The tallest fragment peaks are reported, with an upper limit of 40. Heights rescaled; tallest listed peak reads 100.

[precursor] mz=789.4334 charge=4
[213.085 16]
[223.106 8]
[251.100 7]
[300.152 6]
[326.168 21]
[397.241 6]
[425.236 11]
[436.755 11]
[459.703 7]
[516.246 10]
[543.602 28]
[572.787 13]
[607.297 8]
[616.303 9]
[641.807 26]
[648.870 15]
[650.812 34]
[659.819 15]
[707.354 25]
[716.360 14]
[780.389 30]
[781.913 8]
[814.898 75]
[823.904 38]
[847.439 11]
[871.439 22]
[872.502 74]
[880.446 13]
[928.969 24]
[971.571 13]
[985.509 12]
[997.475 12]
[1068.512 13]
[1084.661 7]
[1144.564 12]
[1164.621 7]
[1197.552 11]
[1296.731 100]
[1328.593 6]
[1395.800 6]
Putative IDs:
1. TQHDAHLDLLSSLQSIVPDIVPSLDLSLK	90%
Mods: none; Monoisotopic mass: 3153.6921 Da; Share of listed intensity explained: 77%; Cleavages seen: 13 of 28; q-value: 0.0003; Measured neutral mass: 3153.704 Da
Labelled peaks:
y12 1296.731
b15-H2O^2 814.898
y8 872.502
b15^2 823.904
b12-H2O^2 650.812
b14^2 780.389
b13-H2O^2 707.354
b16-H2O^2 871.439
PDI internal 326.168
b2-NH3 213.085
y12^2 648.870
b12^2 659.819
b13^2 716.360
b10^2 572.787
b16^2 880.446
y9 971.571
b10 1144.564
IVPD internal 425.236
y8^2 436.755
b9^2 516.246
b11^2 616.303
b11-H2O^2 607.297
b8^2 459.703
y10 1084.661
y13 1395.800
SIVP internal 397.241
Another precursor seems to contribute: SYMEATDGTSIEFK (2+, m/z 789.86): b2 251.100, y9 997.475, y10 1068.512, y11 1197.552, y12 1328.593

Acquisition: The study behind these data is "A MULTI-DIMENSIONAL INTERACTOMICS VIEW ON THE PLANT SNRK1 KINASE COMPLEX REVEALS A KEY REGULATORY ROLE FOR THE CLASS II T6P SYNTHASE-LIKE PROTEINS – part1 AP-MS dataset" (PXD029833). The sample was obtained from Arabidopsis thaliana. Cleavage enzyme: trypsin.